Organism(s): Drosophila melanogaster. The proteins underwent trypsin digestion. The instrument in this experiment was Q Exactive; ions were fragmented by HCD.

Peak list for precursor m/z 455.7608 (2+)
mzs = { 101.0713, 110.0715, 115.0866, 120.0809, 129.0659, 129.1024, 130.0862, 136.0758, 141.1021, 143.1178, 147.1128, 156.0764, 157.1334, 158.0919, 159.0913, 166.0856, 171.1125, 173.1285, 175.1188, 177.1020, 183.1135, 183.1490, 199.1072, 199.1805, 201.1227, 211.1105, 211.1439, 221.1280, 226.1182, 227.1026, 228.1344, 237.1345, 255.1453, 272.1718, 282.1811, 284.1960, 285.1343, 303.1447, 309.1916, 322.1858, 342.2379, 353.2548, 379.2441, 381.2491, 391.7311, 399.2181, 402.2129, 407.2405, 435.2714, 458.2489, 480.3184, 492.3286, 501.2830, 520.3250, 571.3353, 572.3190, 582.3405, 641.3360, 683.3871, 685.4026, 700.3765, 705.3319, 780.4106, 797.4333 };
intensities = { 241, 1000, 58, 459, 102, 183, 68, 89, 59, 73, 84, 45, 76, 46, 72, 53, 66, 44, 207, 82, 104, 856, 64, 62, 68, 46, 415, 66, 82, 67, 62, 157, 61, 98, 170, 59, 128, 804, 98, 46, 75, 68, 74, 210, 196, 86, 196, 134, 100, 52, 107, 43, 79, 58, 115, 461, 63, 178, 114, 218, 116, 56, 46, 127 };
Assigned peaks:
158.0919: y1-NH3
159.0913: imm W
175.1188: y1
183.1490: a2
211.1439: b2
255.1453: y2-NH3
272.1718: y2
399.2181: y6(2+)
458.2489: y3
571.3353: y4
700.3765: y5
780.4106: y6-NH3
797.4333: y6
Proposed peptides:
* LPELWPR - high
Molecular formula: C44H67N11O10 | Monoisotopic mass: 909.5072 Da | Precursor mass error: -0.2 ppm | Matched intensity: 24% | Protein: HEAT repeat-containing protein 1 homolog (Heatr1, Q9VM75) | Species: Drosophila melanogaster | Precursor neutral mass: 909.507 Da